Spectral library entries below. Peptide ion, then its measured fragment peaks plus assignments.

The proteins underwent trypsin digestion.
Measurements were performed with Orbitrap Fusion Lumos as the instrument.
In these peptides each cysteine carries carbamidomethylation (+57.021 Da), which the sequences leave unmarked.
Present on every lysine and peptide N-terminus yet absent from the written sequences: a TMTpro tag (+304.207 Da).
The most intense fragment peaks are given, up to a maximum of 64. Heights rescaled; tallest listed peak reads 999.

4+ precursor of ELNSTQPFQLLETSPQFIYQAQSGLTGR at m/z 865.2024
120.080 111 immonium F
136.075 94 immonium Y
175.118 44 y1
217.133 154 int. PF-CO
226.118 226 int. QP
226.815 205
226.830 134
232.140 64 y2
243.133 46 int. LE
245.127 125 int. PF
262.154 104
276.134 63 int. FQ
292.130 52 int. YQ
313.150 46 int. SPQ
333.187 124 y3
345.191 58
365.704 93
373.186 861 int. QPF
374.711 68
398.218 54
398.713 51
407.223 152
416.229 136
434.256 255 b1
458.274 72
460.217 59 int. SPQF
471.253 57
480.258 45
486.269 234 y5-NH3
503.292 180 y5
537.791 45
547.340 277 b2
590.324 282 y6
599.351 55 int. PFQLL
661.383 315 b3
675.856 47
690.446 47
718.383 319 y7
728.395 77 int. PFQLLE
730.403 110 b4-H2O
731.896 190
732.396 211
748.415 202 b4
783.907 82
789.418 505 y8
831.451 161 b5-H2O
849.463 216 b5
898.468 40
899.466 58 y9-H2O
900.456 79 y9-NH3
917.477 369 y9
949.529 88 a6
959.506 196 b6-H2O
977.520 999 b6
1063.523 60 y10-NH3
1080.541 614 y10
1084.557 46
1193.628 203 y11
1222.644 43
1340.690 141 y12
1349.704 47 b9
1565.802 119 y14
1566.805 182 y14 13C
2981.043 47
Assignment confidence: 99%

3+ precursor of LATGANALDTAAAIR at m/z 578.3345
175.119 138 y1
200.139 97
223.397 80
226.822 999
227.102 326
230.170 109
239.096 81
243.109 83 int. GAN
285.009 188
286.690 209
299.061 143
305.215 130 intact tag
306.692 202
315.200 168
322.709 106
323.199 148
355.069 373
356.070 706
363.235 153
388.288 135
418.297 328 b1
430.277 138 y4
431.214 217
436.699 133
450.318 132
451.320 428
452.264 291
475.319 218
489.337 241 b2
494.293 298
501.313 241 y5
553.282 67
564.402 109
576.370 100
584.385 120
590.381 240 b3
602.359 382 y6
612.379 510
629.399 87 b4-H2O
645.391 153
647.404 503 b4
661.456 178
662.415 144
697.472 75
700.438 81 b5-H2O
717.385 804 y7
718.451 435 b5
725.464 149
745.363 73
745.441 103
761.488 122
830.473 337 y8
832.485 194 b6
890.529 100
901.506 105 y9
903.528 141 b7
1155.980 85
1391.164 80
1498.988 96
1511.861 72
Assignment confidence: 99%

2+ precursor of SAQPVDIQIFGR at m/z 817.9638
226.813 96
226.829 107
230.170 84
233.179 72
305.214 126 intact tag
312.154 55 int. PVD
362.181 31 y3-NH3
379.209 33 y3
388.288 35
390.304 73
392.246 116 b1
406.262 50
418.298 187
451.320 106
451.746 33
463.284 95 b2
553.297 35 int. PVDIQ
556.312 31
563.346 57 a3
580.362 55
581.361 122
583.305 27
584.306 48
591.341 271 b3
620.353 32 y5
632.356 50
694.446 79
711.402 40
719.376 89
733.434 445 y6
747.370 203
787.463 41 b5
790.444 46
809.459 38 parent-NH3(2+)
809.948 47
812.450 52
823.487 71
848.466 33 y7
902.490 127 b6
903.493 142 b6 13C
925.541 50
933.499 39
941.491 34
942.497 50
1016.576 28
1044.584 114 y9
1045.583 244
1055.583 39
1143.631 35 b8
1144.633 47 b8 13C
1173.639 41
1184.617 32
1218.638 98
1243.665 40 y11
1244.677 108
1331.709 80
1457.756 124
1473.780 122
1474.783 999
1477.791 96
1478.791 541
1480.805 418
1502.770 57
1509.800 28
Assignment confidence: 99%

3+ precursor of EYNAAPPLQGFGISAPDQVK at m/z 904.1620
213.087 25 int. PD
226.822 319
230.170 29
233.182 14
288.135 14
305.214 24 intact tag
308.196 55 int. PPL
312.914 14
325.223 35
332.628 13
333.159 15 int. QGF
341.145 43 int. PDQ
388.288 36
391.704 36
427.222 38
434.257 63 b1
436.254 208 int. PPLQ
445.766 108 y5(2+)
451.320 329 y1
493.276 94 int. PPLQG
522.358 16
550.388 117 y2
591.380 60
591.818 16
597.323 40 b2
612.351 56
640.348 44 int. PPLQGF
661.422 33 y3-NH3
669.898 32
673.358 60
675.376 21
678.447 82 y3
697.364 76
704.466 17
711.362 104 b3
726.442 26
745.338 19
754.411 61
761.968 24
782.392 221
793.473 42 y4
810.452 68
825.438 68 a5
852.434 38
853.437 999 b5
854.994 84
879.468 32
886.534 40
890.526 439 y5
929.524 66 y15(2+)
950.497 42 b6
961.565 66 y6
1048.594 113 y7
1149.911 16
1155.959 17
1160.632 32 b8
1161.658 32
1218.699 37 y9
1288.687 22 b9
1787.679 19
2342.349 19
Assignment confidence: 99%

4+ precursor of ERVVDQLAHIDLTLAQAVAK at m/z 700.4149
110.071 81 immonium H
120.081 25
143.117 21
200.103 43 int. AQ
215.138 19 int. LT
226.810 12
226.825 127
230.170 17
233.180 33
271.140 24 int. AQA
305.214 46 intact tag
312.155 17
313.187 19 int. QLA
323.225 50
366.176 21 int. HID
388.288 32
401.758 42
442.260 60
451.320 407 y1
451.591 214 b9(3+)
452.262 158 b5(2+)
489.285 72 b10(3+)
489.619 77 b10(3+) 13C
522.356 740 y2
527.628 992 b11(3+)
565.321 287 b12(3+)
593.001 999
599.005 350 b13(3+)
608.353 328 b8(2+)
621.424 393 y3
630.696 108
637.034 121
660.713 152
676.883 356 b9(2+)
692.462 222 y4
703.065 38 b16(3+)
703.399 71 b16(3+) 13C
721.073 24
726.744 25 b17(3+)
727.078 80
733.426 105 b10(2+)
790.938 281 b11(2+)
820.518 75 y5
847.481 102 b12(2+)
875.996 47
888.999 184 b13-H2O(2+)
889.500 230 b13-H2O(2+) 13C
891.555 52 y6
898.005 72 b13(2+)
898.505 92 b13(2+) 13C
903.521 48 b5
918.488 19
945.538 37 b14-H2O(2+)
946.042 65 b14-NH3(2+)
954.542 40 b14(2+)
955.051 51 b14(2+) 13C
990.065 76 b15(2+)
1004.642 12 y7
1054.100 22 b16(2+)
1054.589 31
1090.119 11
1144.670 16 b7
1215.700 93 b8
1329.624 11
Assignment confidence: 99%